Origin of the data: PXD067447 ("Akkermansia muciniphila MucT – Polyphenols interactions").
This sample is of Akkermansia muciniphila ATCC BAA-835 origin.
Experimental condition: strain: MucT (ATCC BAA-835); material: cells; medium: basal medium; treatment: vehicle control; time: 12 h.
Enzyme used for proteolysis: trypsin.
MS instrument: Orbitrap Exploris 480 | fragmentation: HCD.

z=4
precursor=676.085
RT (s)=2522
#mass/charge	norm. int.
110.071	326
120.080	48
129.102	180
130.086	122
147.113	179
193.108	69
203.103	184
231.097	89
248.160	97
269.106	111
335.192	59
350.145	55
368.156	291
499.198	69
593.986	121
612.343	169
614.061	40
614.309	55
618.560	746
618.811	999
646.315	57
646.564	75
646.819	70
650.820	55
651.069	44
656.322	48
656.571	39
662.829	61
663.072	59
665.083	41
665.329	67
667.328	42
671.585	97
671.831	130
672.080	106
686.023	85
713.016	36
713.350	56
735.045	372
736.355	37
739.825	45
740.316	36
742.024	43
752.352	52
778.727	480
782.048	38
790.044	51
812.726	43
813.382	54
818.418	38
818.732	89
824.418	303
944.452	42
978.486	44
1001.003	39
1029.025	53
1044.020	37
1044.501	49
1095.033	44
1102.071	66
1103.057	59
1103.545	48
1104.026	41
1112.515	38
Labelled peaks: 147.113 y1, 248.160 y2, 335.192 y3, 612.343 y10++, 593.986 y15+++, 686.023 y17+++, 1102.071 y18++, 735.045 y18+++, 778.727 y19+++, 824.418 y20+++, 618.560 y20++++, 650.820 y21++++, 231.097 b2, 368.156 b3, 499.198 b4, 739.825 b12++, 818.732 b20+++, 129.102 y1-H2O, 130.086 y1-NH3, 350.145 b3-H2O, 203.103 a2, 671.585 parent-H2O++++, 671.831 parent-NH3++++, 269.106 internal-HM, 110.071 Imm-H, 120.080 Imm-F, 618.811 y20++++ isotope, 651.069 y21++++ isotope, 672.080 parent-NH3++++ isotope
Top candidate: TEHMFFEGDRIDFVREMILSTK
Confidence in the match: 90%
Other possibilities: n/a
Molecular formula: C120H185N31O36S2; Explained intensity: 77%; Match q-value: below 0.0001; Precursor neutral mass: 2700.311 Da; Order not fixed by the main ion series: F6-E7, G8-D12, F13-L19